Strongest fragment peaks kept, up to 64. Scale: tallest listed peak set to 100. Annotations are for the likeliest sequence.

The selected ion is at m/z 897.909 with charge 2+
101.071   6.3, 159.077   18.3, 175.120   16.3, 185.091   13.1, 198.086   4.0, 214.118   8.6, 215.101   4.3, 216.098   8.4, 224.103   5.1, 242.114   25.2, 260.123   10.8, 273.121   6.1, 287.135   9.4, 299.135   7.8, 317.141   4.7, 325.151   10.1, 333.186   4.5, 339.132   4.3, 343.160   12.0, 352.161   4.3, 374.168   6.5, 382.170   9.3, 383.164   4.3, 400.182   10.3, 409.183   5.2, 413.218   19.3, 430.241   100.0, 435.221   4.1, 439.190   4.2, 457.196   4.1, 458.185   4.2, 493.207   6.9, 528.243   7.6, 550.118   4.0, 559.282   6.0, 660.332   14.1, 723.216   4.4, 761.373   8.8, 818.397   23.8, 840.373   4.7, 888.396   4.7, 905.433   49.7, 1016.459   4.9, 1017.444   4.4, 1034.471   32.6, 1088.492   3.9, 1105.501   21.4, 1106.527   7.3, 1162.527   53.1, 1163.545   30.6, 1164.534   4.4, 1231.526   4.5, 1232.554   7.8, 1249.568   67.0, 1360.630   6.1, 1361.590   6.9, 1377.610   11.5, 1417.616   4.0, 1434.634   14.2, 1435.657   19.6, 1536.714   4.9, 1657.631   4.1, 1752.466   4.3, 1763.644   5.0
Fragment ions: 175.12 is y1, 333.19 is y3, 430.24 is y4, 559.28 is y5, 660.33 is y6, 761.37 is y7, 818.40 is y8, 905.43 is y9, 1034.47 is y10, 1105.50 is y11, 1162.53 is y12, 1249.57 is y13, 1377.61 is y14, 1434.63 is y15, 159.08 is b2, 260.12 is b3, 413.22 is y4-NH3, 888.40 is y9-NH3, 1016.46 is y10-H2O, 1017.44 is y10-NH3, 1088.49 is y11-NH3, 1232.55 is y13-NH3, 1417.62 is y15-NH3, 242.11 is b3-H2O, 343.16 is b4-H2O, 400.18 is b5-H2O, 528.24 is b6-H2O, 185.09 is internal PS, 198.09 is internal QS-H2O, 216.10 is internal QS, 273.12 is internal GQS, 287.14 is internal TGQ, 374.17 is internal TGQS, 101.07 is imm(Q)
Best match: TGTTGQSGAESGTTEPSAR [near certain]
Modifications: none
Bonds covered: 16 of 18
Order not fixed by the main ion series: T1-G2, S17-A18

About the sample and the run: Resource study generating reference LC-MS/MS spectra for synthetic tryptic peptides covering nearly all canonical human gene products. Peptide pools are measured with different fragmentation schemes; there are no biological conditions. Recorded for this sample: run type: standard. Peptides were fragmented with HCD. The sample consists of synthetic peptides.